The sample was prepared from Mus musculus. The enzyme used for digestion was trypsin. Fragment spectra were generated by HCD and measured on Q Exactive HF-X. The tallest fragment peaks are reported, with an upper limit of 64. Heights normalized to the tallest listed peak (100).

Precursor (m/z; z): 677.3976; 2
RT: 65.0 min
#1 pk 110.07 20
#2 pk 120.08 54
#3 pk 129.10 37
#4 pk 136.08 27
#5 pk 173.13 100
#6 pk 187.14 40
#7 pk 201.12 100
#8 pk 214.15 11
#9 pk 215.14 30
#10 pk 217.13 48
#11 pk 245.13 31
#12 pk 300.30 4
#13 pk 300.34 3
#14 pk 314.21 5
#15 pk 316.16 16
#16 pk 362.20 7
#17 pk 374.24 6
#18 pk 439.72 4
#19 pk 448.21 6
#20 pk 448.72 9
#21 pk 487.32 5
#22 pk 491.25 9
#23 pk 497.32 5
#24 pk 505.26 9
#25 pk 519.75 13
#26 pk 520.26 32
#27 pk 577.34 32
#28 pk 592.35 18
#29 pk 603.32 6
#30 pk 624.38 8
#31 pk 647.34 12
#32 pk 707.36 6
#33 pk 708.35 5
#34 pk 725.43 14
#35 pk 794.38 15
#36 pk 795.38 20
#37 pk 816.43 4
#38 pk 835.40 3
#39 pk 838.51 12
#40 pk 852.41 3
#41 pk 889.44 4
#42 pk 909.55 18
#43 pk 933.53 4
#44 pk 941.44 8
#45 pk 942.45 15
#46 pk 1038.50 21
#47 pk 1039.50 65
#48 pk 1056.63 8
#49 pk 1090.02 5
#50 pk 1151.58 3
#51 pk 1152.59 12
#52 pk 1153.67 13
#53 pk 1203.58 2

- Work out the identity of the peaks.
  imm(H) 110.07
imm(F) 120.08
y1-H2O 129.10
a2 173.13
int. LT-CO 187.14
b2 201.12
int. LT 215.14
int. PF-CO 217.13
int. PF 245.13
int. PFA 316.16
y3 374.24
y4 487.32
y10++ 577.34
y5 624.38
y6 725.43
y7 838.51
y8 909.55
y9 1056.63
y10 1153.67

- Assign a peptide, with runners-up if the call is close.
  SLPFALTHLNLK
Match confidence: secure
Further peaks fit a co-eluting peptide: TVLPFSQEFQR/2 at m/z 676.35, with y6 794.38, y7 941.44, y8 1038.50, y9 1151.58